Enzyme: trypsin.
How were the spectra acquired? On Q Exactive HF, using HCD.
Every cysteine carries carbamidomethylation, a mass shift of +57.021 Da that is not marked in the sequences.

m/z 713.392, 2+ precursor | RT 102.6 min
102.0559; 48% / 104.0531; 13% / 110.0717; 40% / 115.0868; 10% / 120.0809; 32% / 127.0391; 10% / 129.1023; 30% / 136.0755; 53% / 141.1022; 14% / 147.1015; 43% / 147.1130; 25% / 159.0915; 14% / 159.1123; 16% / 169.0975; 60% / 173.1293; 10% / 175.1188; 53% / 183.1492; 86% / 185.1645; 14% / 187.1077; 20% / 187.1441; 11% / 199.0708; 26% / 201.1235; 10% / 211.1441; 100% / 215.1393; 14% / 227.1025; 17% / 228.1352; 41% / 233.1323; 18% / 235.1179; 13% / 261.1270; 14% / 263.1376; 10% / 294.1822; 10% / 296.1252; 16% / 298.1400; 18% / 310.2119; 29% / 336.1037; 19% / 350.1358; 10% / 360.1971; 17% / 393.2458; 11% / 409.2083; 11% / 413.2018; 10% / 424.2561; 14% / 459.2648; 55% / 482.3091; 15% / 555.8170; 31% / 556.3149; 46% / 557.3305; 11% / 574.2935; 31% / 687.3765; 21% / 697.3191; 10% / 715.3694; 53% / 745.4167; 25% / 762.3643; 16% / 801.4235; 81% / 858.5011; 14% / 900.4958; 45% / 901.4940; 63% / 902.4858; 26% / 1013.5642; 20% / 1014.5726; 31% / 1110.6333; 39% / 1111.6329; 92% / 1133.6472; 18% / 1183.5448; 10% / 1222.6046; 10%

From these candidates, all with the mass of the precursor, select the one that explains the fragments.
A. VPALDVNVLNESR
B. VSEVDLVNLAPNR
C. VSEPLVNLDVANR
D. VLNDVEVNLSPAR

Answer: C
In terms of matched b and y ions, the counts are 1 for A, 4 for B, 12 for C and 1 for D.

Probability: 99%
Annotation: y1 175.1188, y3 360.1971, y4 459.2648, y5 574.2935, y6 687.3765, y7 801.4235, y8 900.4958, y9 1013.5642, y10 1110.6333, y10 2+ 555.8170, b2 187.1077, b4 413.2018, b2-H2O 169.0975, b3-H2O 298.1400, a2 159.1123, PLV internal 310.2119, PLVN internal 424.2561, Imm-E 102.0559